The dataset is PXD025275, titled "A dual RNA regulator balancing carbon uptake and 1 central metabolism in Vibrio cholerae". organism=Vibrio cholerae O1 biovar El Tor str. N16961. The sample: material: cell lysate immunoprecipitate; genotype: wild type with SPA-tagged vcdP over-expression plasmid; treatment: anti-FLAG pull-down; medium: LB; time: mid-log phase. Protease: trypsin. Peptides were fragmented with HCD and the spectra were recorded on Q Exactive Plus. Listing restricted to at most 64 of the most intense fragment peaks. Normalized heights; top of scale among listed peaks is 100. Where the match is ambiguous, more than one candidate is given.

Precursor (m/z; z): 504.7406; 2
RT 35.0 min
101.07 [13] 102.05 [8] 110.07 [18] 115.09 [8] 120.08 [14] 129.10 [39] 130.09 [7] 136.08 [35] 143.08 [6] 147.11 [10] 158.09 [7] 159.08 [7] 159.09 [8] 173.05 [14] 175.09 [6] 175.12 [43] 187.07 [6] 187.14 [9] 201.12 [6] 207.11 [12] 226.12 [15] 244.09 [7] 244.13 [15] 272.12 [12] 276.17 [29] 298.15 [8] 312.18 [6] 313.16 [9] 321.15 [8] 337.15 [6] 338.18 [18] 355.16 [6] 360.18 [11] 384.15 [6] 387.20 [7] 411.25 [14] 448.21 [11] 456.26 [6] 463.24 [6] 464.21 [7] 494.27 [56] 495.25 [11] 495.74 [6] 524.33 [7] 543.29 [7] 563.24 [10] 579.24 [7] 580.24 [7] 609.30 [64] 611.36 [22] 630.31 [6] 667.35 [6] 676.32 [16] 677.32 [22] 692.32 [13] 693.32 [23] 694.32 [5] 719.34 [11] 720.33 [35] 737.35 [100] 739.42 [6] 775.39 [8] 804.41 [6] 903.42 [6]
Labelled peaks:
- y1, 175.12
- y2, 338.18
- y4, 494.27
- y5, 609.30
- y6, 737.35
- b2, 173.05
- b3, 272.12
- y1-NH3, 158.09
- y2-NH3, 321.15
- y6-H2O, 719.34
- y6-NH3, 720.33
- y6-H2O^2+, 360.18
- a3, 244.13
- int. QD, 244.09
- Imm-Q, 101.07
- Imm-Y, 136.08
Leading candidate: DGVQDGVYR (almost certain)
Molecular formula: C42H65N13O16; Precursor mass error: -0.6 ppm; Intensity explained: 48%; Bond coverage: 6 of 8; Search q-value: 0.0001; Taxon: Vibrio cholerae